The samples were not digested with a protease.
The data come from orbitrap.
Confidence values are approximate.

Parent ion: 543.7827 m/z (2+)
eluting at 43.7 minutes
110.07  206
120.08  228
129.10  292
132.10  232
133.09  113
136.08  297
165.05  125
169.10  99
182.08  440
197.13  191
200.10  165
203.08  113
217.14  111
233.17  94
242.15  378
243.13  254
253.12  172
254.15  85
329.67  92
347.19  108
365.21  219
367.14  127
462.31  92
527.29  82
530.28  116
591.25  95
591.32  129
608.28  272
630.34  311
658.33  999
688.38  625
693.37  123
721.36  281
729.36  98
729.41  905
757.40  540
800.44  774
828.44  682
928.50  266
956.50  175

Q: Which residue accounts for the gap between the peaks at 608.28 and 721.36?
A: The step is 113.08; leucine or isoleucine (L/I) has residue mass 113.08 and matches it.

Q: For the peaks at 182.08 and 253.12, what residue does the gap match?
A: The step is 71.04; alanine (A) has residue mass 71.04 and matches it.

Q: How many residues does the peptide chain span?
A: It has 9 residues.

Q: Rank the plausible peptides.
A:
* LQHDNIIAY (99%)

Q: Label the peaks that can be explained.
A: 182.08: y1 +Y, 253.12: y2 +A, 242.15: b2 +LQ, 608.28: b5 +HDN, 721.36: b6 +I, 591.25: b5-NH3, 693.37: a6, 367.14: HDN internal, 110.07: immonium H, 136.08: immonium Y